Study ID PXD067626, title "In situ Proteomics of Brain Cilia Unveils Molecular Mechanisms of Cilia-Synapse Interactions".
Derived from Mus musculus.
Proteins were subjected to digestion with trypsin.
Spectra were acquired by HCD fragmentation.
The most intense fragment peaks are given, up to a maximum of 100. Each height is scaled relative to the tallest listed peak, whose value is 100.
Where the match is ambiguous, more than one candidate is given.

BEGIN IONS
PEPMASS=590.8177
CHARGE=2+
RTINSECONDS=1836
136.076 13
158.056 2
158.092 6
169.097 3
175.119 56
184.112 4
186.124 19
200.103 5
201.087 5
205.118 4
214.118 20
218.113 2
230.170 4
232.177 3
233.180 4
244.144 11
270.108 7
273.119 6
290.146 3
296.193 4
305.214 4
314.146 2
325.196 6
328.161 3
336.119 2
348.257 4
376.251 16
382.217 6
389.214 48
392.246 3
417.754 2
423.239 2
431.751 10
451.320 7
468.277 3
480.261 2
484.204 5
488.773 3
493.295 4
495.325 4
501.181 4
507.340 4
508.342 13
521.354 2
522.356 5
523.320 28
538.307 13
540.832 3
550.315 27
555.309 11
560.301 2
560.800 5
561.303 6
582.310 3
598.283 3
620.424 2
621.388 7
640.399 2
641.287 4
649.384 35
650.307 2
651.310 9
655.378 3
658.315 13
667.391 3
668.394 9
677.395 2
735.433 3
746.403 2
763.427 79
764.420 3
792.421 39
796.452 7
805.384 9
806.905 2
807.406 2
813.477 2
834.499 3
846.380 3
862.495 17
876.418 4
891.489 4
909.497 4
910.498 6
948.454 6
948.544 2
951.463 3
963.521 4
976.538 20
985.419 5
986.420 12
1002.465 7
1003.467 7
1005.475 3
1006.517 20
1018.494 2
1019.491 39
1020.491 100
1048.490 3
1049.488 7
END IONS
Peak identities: {"175.119": "y1 +R", "290.146": "y2 +D", "389.214": "y3 +V", "658.315": "y6 +PGD", "805.384": "y7 +F", "376.251": "b1 +[TMTpro]-A", "523.320": "b2 +F", "677.395": "b4 +PG", "792.421": "b5 +D", "891.489": "b6 +V", "1006.517": "b7 +D", "158.092": "y1-NH3", "273.119": "y2-NH3", "641.287": "y6-NH3", "348.257": "a1", "495.325": "a2", "582.310": "precursor-NH3²⁺", "270.108": "int. PGD", "484.204": "int. PGDVD", "305.214": "cleaved tag"}
Leading candidate: [TMTpro]-AFPGDVDR - almost certain, 98%
Modifications: a TMTpro tag on the N-terminus | Monoisotopic mass: 1179.6209 Da | Backbone bonds with an ion: 6 of 7 | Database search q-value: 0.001 | Measured neutral mass: 1179.621 Da | Termini: one end was not made by the enzyme | Order taken from the database: P3-G4